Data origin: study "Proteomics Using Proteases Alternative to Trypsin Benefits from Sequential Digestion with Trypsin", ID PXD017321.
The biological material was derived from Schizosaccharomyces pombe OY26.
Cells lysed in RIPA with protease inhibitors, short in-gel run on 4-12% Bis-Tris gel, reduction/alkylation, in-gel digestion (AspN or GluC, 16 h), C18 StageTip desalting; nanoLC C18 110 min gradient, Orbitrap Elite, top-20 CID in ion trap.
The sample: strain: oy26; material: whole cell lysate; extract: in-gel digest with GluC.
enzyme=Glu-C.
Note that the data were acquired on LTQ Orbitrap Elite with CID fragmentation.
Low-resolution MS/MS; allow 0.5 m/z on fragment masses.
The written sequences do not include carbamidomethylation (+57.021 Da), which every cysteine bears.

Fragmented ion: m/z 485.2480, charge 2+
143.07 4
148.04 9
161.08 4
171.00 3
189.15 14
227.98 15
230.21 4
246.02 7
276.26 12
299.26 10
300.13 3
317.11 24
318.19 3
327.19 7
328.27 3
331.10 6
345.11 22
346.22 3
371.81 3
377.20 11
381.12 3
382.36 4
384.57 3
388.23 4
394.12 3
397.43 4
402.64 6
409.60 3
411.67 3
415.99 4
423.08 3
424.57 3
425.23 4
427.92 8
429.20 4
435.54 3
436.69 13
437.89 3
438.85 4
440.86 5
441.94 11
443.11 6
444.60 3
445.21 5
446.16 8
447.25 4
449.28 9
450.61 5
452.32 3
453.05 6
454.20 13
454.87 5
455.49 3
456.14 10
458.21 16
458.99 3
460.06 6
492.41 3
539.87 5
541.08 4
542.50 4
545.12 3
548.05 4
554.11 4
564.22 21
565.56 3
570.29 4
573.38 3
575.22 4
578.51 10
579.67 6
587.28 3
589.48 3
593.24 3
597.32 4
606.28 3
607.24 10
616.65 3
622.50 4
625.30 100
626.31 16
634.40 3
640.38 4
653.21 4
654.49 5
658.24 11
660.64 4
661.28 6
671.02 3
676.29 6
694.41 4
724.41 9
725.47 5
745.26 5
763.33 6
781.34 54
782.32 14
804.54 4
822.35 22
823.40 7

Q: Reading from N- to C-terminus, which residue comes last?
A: Glutamate, E.

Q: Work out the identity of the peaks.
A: y1 +E 148.04, y2 +K 276.26, y3 +T 377.20, y5 +FT 625.30, y6 +V 724.41, y7 +G 781.34, y8^2 +T 441.94, b2 +ST 189.15, b3 +G 246.02, b4 +V 345.11, b6 +FT 593.24, b7 +T 694.41, b8 +K 822.35, y5-18 607.24, b2-18 171.00, b3-18 227.98, b4-18 327.19, b6-18 575.22, b7-18 676.29, a2 161.08, y5 M+1 626.31, y6 M+1 725.47, y7 M+1 782.32, b8 M+1 823.40

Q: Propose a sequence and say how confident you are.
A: STGVFTTKE
Assignment confidence: 99%
Other possibilities: none

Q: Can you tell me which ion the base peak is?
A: The peak at m/z 625.30 belongs to y5, i.e. the last 5 residues (FTTKE), charge 1+.

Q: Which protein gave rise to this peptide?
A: Glyceraldehyde-3-phosphate dehydrogenase 2 (gpd3, O43026), residues 98 to 106.